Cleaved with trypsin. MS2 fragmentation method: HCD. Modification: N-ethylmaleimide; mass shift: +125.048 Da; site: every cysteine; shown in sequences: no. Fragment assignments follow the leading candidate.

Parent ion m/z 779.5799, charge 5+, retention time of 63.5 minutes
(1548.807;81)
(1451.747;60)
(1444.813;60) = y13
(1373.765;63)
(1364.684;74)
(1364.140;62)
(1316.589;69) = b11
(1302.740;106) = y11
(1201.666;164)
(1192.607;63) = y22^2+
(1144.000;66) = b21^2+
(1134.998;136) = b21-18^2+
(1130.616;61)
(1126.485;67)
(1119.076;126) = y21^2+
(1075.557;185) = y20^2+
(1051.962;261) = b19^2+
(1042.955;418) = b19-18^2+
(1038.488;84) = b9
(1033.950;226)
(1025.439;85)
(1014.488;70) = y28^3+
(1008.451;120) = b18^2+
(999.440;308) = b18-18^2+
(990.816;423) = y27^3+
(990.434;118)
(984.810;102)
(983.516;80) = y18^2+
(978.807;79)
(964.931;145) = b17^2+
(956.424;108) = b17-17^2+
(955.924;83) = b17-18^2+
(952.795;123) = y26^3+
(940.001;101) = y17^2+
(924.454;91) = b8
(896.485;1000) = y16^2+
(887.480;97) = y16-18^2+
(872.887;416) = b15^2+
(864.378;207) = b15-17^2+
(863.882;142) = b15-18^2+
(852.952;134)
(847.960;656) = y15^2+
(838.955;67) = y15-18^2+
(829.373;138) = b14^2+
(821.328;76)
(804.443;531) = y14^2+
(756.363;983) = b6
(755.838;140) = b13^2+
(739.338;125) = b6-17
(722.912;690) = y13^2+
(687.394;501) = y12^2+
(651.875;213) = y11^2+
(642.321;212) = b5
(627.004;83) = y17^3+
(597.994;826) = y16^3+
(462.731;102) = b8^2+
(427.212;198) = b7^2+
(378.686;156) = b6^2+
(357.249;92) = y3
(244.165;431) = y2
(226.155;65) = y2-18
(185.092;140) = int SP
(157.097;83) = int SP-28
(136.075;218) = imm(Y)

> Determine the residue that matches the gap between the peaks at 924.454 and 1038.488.
The gap equals 114.034 and corresponds to asparagine (N), which has a residue mass of 114.043.

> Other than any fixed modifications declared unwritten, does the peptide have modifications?
No.

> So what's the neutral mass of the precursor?
3892.863 Da, obtained as 5 × (m/z − 1.00728).

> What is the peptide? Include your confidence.
QRLEDNPANYDGHFSPSSSPSYAATSYIRPVELPK
Est. probability: 98%

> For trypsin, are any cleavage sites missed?
No cut occurred after R2, so the count is 1.

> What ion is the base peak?
m/z 896.485 is y16^2+: the last 16 residues (PSYAATSYIRPVELPK), charge 2+.

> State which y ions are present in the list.
y2, y3, y11, y12, y13, y14, y15, y16, y17, y18, y20, y21, y22, y26, y27 and y28.

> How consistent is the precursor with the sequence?
The theoretical m/z is 779.5804, which gives an error of -0.6 ppm.